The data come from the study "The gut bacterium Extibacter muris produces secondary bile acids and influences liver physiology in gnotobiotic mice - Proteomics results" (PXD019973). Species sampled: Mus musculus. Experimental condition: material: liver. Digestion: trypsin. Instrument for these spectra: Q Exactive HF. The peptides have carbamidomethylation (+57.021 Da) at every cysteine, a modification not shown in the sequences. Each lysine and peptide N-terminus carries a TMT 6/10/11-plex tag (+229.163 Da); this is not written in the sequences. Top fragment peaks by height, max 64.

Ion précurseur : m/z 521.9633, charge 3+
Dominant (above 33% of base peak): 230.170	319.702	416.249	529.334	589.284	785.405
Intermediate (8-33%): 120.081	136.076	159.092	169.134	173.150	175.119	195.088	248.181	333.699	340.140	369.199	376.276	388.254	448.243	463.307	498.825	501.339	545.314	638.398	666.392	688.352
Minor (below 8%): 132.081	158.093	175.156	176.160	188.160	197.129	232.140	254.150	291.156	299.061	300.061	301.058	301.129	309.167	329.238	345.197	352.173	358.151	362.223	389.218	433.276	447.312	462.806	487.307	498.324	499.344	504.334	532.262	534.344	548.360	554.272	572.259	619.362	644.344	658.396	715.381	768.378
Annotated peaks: 175.12 = y(1)+ +R, 232.14 = y(2)+ +G, 369.20 = y(3)+ +H, 532.26 = y(4)+ +Y, 589.28 = y(5)+ +G, 688.35 = y(6)+ +V, 785.41 = y(7)+ +P, 416.25 = b(1)+ +W, 529.33 = b(2)+ +L, 666.39 = b(3)+ +H, 333.70 = b(3)++, 158.09 = y(1)-NH3+, 352.17 = y(3)-NH3+, 572.26 = y(5)-NH3+, 768.38 = y(7)-NH3+, 388.25 = a(1)+, 501.34 = a(2)+, 638.40 = a(3)+, 169.13 = PV-CO internal, 195.09 = HG internal, 197.13 = PV internal, 254.15 = PVG internal, 301.13 = YH internal, 358.15 = GYH internal, 554.27 = PVGYH internal, 136.08 = immonium Y, 159.09 = immonium W, 230.17 = intact tag
Best hit: WLHLPVGYHGR
How sure: near certain
Elemental formula: C72[13C]4H111N20[15N]O15 | Calculated mass: 1562.8673 Da | Precursor mass error: +0.5 ppm | Intensity explained: 66% | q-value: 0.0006 | From protein: Fumarylacetoacetase (Fah, P35505) | Location: 152-162 | Measured neutral mass: 1562.868 Da | Termini: one end was not made by the enzyme | Stretches of unproven order: none